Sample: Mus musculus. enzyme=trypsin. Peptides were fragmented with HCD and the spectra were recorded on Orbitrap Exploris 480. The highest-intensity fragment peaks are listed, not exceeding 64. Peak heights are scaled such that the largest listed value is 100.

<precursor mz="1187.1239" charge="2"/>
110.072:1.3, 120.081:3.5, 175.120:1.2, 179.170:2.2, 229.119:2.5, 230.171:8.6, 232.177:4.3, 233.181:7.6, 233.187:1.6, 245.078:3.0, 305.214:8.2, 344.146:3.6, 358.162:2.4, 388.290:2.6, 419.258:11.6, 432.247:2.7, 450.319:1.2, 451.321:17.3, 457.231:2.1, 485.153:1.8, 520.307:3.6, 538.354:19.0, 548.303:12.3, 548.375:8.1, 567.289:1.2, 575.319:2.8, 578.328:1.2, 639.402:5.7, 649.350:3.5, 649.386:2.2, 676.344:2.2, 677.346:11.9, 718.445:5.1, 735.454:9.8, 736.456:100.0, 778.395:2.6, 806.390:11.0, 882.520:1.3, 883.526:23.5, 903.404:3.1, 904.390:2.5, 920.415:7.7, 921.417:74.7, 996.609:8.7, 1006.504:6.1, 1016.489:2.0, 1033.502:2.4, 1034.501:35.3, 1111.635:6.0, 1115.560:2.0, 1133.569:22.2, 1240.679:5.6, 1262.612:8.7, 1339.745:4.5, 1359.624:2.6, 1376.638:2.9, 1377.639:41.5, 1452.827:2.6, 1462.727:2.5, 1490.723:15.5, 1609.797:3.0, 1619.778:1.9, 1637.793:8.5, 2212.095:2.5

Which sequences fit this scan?
1. (tmtpro)-NEEEDIVEDLFPTSK(tmtpro) (near certain, 99%)

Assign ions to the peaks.
y(1) (451.321) | y(2) (538.354) | y(3) (639.402) | y(4) (736.456) | y(5) (883.526) | y(6) (996.609) | y(7) (1111.635) | y(8) (1240.679) | y(9) (1339.745) | y(10) (1452.827) | b(1) (419.258) | b(2) (548.303) | b(3) (677.346) | b(4) (806.390) | b(5) (921.417) | b(6) (1034.501) | b(7) (1133.569) | b(8) (1262.612) | b(9) (1377.639) | b(10) (1490.723) | b(11) (1637.793) | y(4)-H2O (718.445) | b(5)-H2O (903.404) | b(5)-NH3 (904.390) | b(6)-H2O (1016.489) | b(7)-H2O (1115.560) | b(9)-H2O (1359.624) | b(11)-H2O (1619.778) | a(2) (520.307) | a(3) (649.350) | a(4) (778.395) | a(6) (1006.504) | a(10) (1462.727) | a(11) (1609.797) | DI internal (229.119) | ED internal (245.078) | VED internal (344.146) | EDI internal (358.162) | EDIV internal (457.231) | immonium F (120.081) | cleaved tag (305.214)